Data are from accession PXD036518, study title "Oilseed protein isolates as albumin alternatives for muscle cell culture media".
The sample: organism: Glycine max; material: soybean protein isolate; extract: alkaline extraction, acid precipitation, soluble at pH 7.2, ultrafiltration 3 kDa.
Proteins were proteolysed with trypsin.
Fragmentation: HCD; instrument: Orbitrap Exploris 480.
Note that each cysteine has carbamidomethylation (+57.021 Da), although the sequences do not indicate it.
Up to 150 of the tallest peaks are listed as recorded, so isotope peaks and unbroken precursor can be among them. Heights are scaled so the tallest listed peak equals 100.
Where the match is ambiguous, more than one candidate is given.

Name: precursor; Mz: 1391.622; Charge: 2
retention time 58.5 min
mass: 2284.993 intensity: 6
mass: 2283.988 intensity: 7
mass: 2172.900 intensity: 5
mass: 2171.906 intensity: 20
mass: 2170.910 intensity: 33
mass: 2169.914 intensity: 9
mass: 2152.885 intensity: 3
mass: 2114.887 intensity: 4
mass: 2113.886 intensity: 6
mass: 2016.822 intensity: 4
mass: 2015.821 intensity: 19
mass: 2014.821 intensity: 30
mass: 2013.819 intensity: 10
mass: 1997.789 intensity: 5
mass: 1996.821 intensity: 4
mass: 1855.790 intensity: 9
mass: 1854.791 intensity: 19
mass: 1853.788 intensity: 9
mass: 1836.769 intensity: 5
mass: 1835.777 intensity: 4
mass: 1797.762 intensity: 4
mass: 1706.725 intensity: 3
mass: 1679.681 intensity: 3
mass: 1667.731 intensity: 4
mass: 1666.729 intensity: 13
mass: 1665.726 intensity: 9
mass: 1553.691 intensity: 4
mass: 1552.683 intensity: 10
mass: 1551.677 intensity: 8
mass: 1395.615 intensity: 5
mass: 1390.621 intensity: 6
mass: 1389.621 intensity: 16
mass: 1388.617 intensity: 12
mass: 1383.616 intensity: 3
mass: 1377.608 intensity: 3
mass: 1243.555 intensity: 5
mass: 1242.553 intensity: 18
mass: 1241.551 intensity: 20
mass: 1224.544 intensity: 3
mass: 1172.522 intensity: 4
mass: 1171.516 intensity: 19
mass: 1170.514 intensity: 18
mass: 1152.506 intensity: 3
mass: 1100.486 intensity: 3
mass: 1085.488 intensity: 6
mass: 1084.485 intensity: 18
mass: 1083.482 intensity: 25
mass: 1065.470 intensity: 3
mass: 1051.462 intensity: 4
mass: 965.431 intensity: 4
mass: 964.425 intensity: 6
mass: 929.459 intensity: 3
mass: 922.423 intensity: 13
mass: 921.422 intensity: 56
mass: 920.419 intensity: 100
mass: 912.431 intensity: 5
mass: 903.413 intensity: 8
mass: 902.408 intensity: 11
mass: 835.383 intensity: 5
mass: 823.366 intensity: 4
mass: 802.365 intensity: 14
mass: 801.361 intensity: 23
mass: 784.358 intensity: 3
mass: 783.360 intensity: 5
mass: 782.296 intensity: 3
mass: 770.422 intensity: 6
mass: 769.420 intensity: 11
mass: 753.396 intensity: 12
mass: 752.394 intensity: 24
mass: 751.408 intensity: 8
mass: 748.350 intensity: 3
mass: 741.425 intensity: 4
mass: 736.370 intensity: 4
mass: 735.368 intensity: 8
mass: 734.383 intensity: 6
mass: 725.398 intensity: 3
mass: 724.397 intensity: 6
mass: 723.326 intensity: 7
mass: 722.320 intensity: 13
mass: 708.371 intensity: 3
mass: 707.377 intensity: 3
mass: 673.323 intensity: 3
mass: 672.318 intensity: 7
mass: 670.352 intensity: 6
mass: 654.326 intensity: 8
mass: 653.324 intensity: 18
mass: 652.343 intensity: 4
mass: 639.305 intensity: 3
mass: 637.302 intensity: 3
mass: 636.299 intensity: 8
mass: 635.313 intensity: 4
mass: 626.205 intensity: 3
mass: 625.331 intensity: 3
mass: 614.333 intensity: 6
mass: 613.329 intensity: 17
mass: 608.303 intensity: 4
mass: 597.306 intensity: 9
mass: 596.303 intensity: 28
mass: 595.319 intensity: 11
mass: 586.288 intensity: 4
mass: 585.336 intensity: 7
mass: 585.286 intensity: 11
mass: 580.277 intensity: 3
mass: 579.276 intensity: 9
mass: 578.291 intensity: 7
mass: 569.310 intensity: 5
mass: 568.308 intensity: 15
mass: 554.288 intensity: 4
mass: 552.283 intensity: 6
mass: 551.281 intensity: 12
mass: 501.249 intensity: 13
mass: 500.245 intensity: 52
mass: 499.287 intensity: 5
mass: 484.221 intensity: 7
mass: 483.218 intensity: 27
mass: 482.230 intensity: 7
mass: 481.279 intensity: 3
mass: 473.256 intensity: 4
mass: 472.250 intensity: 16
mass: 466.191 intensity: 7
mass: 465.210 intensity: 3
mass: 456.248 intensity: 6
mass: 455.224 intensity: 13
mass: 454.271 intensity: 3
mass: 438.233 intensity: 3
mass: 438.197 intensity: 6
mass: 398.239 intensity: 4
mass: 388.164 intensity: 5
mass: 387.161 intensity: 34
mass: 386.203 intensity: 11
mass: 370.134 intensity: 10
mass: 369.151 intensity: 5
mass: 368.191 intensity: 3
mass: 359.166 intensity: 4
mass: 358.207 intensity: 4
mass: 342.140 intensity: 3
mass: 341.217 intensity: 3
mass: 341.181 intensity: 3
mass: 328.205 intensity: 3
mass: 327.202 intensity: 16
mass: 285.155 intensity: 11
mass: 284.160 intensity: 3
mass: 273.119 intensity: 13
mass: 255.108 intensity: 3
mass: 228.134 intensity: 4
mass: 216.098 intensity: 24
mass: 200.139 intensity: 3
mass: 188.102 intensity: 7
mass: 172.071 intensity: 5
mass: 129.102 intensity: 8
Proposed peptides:
- NTGNLLGVCGMNYFASYPTKEESET (prob. 0.99)
Mods: only the fixed ones
Elemental formula: C119H180N30O43S2
Calculated monoisotopic mass: 2781.2262 Da
Matched intensity: 68%
Measured neutral mass: 2781.229 Da
Termini: one end was not made by the enzyme
Order not fixed by the main ion series: N1-T2, G10-M11, K20-T25
Peak labels: 172.071 GN internal, 188.102 a2, 200.139 NL-CO internal, 216.098 b2, 228.134 NL internal, 255.108 b3-H2O, 273.119 b3, 285.155 GNL internal, 327.202 PTK internal, 328.205 PTK internal isotope, 341.217 NLL internal, 359.166 a4, 369.151 b4-H2O, 370.134 b4-NH3, 386.203 TGNL internal, 387.161 b4, 388.164 b4 isotope, 398.239 GNLL internal, 456.248 PTKE internal, 472.250 a5, 473.256 a5 isotope, 482.230 b5-H2O, 483.218 b5-NH3, 484.221 b5-NH3 isotope, 500.245 b5, 501.249 b5 isotope, 585.286 PTKEE internal, 585.336 a6, 586.288 PTKEE internal isotope, 595.319 b6-H2O, 596.303 b6-NH3, 597.306 b6-NH3 isotope, 613.329 b6, 614.333 b6 isotope, 652.343 b7-H2O, 653.324 b7-NH3, 654.326 b7-NH3 isotope, 670.352 b7, 672.318 PTKEES internal, 673.323 PTKEES internal isotope, 722.320 y6, 723.326 y6 isotope, 741.425 a8, 751.408 b8-H2O, 752.394 b8-NH3, 753.396 b8-NH3 isotope, 769.420 b8, 770.422 b8 isotope, 823.366 y7, 902.408 y8-H2O, 903.413 y8-H2O isotope, 912.431 b9-NH3, 920.419 y8, 921.422 y8 isotope, 922.423 y8 2nd isotope, 1065.470 y9-H2O, 1083.482 y9, 1084.485 y9 isotope, 1085.488 y9 2nd isotope, 1100.486 b11-NH3, 1152.506 y10-H2O, 1170.514 y10, 1171.516 y10 isotope, 1172.522 y10 2nd isotope, 1241.551 y11, 1242.553 y11 isotope, 1243.555 y11 2nd isotope, 1388.617 y12, 1389.621 y12 isotope, 1390.621 y12 2nd isotope, 1551.677 y13, 1552.683 y13 isotope, 1553.691 y13 2nd isotope, 1665.726 y14, 1666.729 y14 isotope, 1667.731 y14 2nd isotope, 1835.777 y16-H2O, 1836.769 y16-H2O isotope, 1853.788 y16, 2013.819 y17, 2152.885 y19-NH3, 2169.914 y19